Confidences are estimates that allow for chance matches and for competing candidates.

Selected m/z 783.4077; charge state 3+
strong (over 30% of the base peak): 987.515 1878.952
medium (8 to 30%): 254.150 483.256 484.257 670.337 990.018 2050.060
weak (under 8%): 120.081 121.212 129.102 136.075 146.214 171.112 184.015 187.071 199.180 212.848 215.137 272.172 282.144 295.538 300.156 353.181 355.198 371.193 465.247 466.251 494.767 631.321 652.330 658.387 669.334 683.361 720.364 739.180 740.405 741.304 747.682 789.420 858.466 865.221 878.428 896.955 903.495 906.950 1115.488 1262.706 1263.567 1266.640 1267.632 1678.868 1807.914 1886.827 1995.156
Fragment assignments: 272.17 [y2], 658.39 [y6], 858.47 [y8], 1266.64 [y11], 683.36 [y12^2+], 1678.87 [y15], 1807.91 [y16], 1878.95 [y17], 187.07 [b2], 300.16 [b3], 371.19 [b4], 670.34 [b7], 282.14 [b3-18], 353.18 [b4-18], 652.33 [b7-18], 171.11 [int. GL], 215.14 [int. LT]
Sequences that fit:
* EGLAVAEEALVDH(+57.02)VAELTATPR (0.60)
* EGLAVAEEALVD(+57.02)HVAELTATPR (0.15)
The fragments leave the site open.

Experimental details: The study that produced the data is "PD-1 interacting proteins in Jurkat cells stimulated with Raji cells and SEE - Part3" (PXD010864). In terms of species, the sample is from Homo sapiens. Conditions of this sample: strain: Jurkat T cells with Raji B cells; material: cell lysate; extract: Strep-Tactin affinity purification of PD-1 complexes. Digestion protease: trypsin. Measured on Orbitrap Fusion Lumos. These are deconvoluted peaks, so an ion of higher charge, the precursor included, can appear at its 1+ m/z.